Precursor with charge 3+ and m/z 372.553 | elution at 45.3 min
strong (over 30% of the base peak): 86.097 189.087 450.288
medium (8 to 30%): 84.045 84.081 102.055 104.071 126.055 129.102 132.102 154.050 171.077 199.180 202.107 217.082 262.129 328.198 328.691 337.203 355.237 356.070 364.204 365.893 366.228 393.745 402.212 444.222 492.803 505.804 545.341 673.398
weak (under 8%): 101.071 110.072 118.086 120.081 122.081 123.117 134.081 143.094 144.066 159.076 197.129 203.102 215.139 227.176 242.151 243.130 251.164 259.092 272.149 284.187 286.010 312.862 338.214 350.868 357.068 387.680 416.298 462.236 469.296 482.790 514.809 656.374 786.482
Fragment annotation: 132.102 y1 +L, 416.298 y3 +KR, 545.341 y4 +E, 673.398 y5 +Q, 337.203 y5++, 786.482 y6 +L, 393.745 y6++, 450.288 y7++ +L, 514.809 y8++ +E, 217.082 b2 +SE, 656.374 y5-NH3, 328.198 y5-H2O++, 328.691 y5-NH3++, 505.804 y8-H2O++, 189.087 a2, 199.180 LL-CO internal, 227.176 LL internal, 242.151 LQ internal, 355.237 LLQ internal, 84.045 E-H2O immonium, 84.081 K-NH3 immonium, 86.097 L/I immonium, 101.071 Q immonium, 102.055 E immonium
Suggested sequence: SELLQEKRL
P(correct): 0.99
Bonds covered: 7 of 8 | Protein match: snRNA-activating protein complex subunit 4 (SNAPC4, Q5SXM2) | Location: 894-902 | Organism: Homo sapiens | Stretches of unproven order: K7-R8

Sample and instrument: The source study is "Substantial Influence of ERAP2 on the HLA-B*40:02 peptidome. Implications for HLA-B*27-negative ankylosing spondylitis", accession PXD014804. The sample was sourced from Homo sapiens. Recorded for this sample: strain: HMy2.C1R transfected with HLA-B*40:02; material: B lymphoblastoid cells; extract: HLA class I-bound peptides (W6/32 immunoaffinity, acid elution). The peptides were measured without protease digestion. Note that the data were acquired on Q Exactive with HCD fragmentation.